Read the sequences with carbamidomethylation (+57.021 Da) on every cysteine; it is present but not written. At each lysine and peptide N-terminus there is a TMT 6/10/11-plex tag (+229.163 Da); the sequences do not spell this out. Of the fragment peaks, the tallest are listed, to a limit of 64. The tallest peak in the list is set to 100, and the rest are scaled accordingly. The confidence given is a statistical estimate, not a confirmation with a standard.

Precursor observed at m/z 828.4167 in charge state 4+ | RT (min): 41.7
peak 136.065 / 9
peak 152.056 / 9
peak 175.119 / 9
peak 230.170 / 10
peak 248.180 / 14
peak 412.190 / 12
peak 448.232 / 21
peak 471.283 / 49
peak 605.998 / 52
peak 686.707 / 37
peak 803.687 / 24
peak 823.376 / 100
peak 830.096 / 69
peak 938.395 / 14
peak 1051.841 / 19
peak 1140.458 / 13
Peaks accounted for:
175.12	y1
448.23	y3
823.38	y6
412.19	y6²⁺
938.40	y7
1140.46	y9
471.28	b6²⁺
606.00	b12³⁺
686.71	b14³⁺
830.10	b18³⁺
230.17	tag ion
Top candidate: VRVLEDEEGSKDIELSDDPYDCIR
Probability correct: 90%
PTMs: only the fixed ones
Chemical formula: C135[13C]8H230N34[15N]2O51S
Calculated monoisotopic mass: 3309.6440 Da
Precursor mass error: -1.9 ppm
Backbone bonds with an ion: 8 of 23
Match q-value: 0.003
From protein: Exosome complex component RRP42 (EXOSC7, Q15024)
Location: 168-191
Protein's organism: Homo sapiens
Neutral mass: 3309.638 Da

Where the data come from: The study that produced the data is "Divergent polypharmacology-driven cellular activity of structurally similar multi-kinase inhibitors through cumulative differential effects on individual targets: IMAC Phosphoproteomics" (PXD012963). Sample origin: Homo sapiens. The sample: strain: NCI-H1155; material: cells; health: lung cancer cell line; dose: 1 µM; time: 3 h; extract: IMAC phosphopeptide enrichment; tmt channels: DMSO vehicle, foretinib, cabozantinib (duplicates each). Enzyme: trypsin. Measured on Q Exactive.